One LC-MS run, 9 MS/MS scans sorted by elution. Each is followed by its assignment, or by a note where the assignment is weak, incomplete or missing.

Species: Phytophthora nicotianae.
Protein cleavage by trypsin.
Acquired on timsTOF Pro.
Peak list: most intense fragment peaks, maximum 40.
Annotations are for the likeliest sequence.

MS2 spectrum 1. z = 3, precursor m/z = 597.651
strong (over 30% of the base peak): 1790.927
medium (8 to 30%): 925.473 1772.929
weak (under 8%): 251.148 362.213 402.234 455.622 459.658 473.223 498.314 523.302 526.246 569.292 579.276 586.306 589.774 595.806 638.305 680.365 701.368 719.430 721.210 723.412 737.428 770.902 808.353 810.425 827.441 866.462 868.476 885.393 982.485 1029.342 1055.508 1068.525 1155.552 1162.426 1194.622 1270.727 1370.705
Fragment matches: none
Plausible peptides: no reliable match
Measured neutral mass: 1789.931 Da

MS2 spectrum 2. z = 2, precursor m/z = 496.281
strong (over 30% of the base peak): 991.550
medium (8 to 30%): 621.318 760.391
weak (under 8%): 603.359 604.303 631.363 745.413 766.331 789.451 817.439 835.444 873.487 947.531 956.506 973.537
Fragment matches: 603.359 is a5+; 621.318 is y4+; 631.363 is b5+; 760.391 is y5-NH3+; 817.439 is b6+; 873.487 is y6-NH3+; 991.550 is precursor+
Plausible peptides:
1. TIRPYWR | 0.80
2. TLRPYWR | 0.05
Mass alone cannot separate the I and L versions.
Measured neutral mass: 990.547 Da

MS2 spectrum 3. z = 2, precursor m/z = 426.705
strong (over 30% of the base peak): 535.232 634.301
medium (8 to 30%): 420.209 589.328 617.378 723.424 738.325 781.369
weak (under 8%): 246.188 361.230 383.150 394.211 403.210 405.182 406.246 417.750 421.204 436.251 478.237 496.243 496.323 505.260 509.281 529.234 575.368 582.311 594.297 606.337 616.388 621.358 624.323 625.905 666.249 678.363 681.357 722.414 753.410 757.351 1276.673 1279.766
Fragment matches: 420.209 is y3+; 529.234 is b5-H2O+; 535.232 is y4+; 634.301 is y5+; 781.369 is y6+
Plausible peptides:
1. AFVDNMR | 0.75
Measured neutral mass: 851.395 Da

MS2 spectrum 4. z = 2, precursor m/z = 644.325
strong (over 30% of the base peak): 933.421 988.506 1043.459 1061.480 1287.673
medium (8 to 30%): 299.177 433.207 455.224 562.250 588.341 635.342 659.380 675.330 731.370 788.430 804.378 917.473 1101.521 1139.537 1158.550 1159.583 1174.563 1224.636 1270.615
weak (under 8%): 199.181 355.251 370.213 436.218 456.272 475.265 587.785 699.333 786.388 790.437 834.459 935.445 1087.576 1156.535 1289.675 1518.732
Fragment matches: 199.181 is a2+; 433.207 is y3+; 562.250 is y4+; 587.785 is y9++; 675.330 is y5+; 804.378 is y6+; 933.421 is y7+; 1061.480 is y8+; 1174.563 is y9+
Plausible peptides:
1. LLQEELEEER | 0.99
Backbone bonds with an ion: 7 of 9; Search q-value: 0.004; Measured neutral mass: 1286.635 Da; Residues whose order the peaks leave open: E8-R10

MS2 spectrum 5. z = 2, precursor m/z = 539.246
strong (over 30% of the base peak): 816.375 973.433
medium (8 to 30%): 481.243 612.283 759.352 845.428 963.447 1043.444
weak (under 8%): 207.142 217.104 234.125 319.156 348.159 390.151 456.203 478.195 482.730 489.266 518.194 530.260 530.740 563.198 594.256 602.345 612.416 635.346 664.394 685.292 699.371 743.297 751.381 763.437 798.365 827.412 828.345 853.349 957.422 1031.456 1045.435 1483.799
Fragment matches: 234.125 is a2+; 481.243 is y4+; 530.740 is precursor-NH3++; 612.283 is y5+; 743.297 is b6-NH3+; 759.352 is y6+; 816.375 is y7+; 963.447 is y8+
Plausible peptides:
1. NFGFMYGNK | 0.98
Backbone bonds with an ion: 5 of 8; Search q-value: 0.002; Measured neutral mass: 1076.477 Da; Residues whose order the peaks leave open: Y6-K9

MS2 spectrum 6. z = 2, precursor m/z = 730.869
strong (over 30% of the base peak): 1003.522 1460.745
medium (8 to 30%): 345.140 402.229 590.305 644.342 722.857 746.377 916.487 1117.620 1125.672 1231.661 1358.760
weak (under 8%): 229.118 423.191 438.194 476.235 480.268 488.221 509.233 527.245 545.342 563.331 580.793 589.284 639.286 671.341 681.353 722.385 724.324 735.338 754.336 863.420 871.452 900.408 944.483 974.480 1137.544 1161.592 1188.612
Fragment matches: 345.140 is b3+; 527.245 is b5-H2O+; 671.341 is y12-H2O++; 746.377 is y6+; 916.487 is y8+; 1003.522 is y9+
Plausible peptides:
1. TQDLSGITDQLNR | 0.90
Backbone bonds with an ion: 4 of 12; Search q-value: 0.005; Measured neutral mass: 1459.723 Da; Residues whose order the peaks leave open: T1-D3, G6-I7, T8-R13

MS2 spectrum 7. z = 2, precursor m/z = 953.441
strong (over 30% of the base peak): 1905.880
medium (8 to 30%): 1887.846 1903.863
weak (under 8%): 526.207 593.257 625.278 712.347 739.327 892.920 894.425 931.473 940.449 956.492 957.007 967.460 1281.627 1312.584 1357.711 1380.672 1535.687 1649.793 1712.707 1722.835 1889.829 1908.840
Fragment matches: none
Plausible peptides: no reliable match
Measured neutral mass: 1904.867 Da

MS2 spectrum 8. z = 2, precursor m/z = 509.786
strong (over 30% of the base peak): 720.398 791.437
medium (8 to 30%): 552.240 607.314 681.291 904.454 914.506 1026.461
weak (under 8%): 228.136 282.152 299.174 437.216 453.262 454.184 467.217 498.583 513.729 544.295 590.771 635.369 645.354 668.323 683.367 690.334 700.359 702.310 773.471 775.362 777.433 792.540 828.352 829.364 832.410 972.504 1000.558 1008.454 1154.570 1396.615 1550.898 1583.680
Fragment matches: 228.136 is b2+; 299.174 is b3+; 607.314 is y5+; 720.398 is y6+; 791.437 is y7+
Plausible peptides:
1. NIAIMLDTK | 0.55
Measured neutral mass: 1017.557 Da
Probably co-isolated: MEIKPTFEDFDR/3 at m/z 509.91, with 437.216 is y3+; 552.240 is y4+; 681.291 is y5+; 828.352 is y6+; 1026.461 is y8+

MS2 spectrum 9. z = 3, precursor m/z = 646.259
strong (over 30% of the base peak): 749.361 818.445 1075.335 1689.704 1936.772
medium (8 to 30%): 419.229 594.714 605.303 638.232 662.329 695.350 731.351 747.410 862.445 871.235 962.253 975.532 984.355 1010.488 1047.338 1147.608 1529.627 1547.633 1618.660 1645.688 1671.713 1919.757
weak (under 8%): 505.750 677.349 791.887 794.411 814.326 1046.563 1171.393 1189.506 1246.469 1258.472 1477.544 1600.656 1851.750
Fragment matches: none
Plausible peptides: unassigned
Measured neutral mass: 1935.755 Da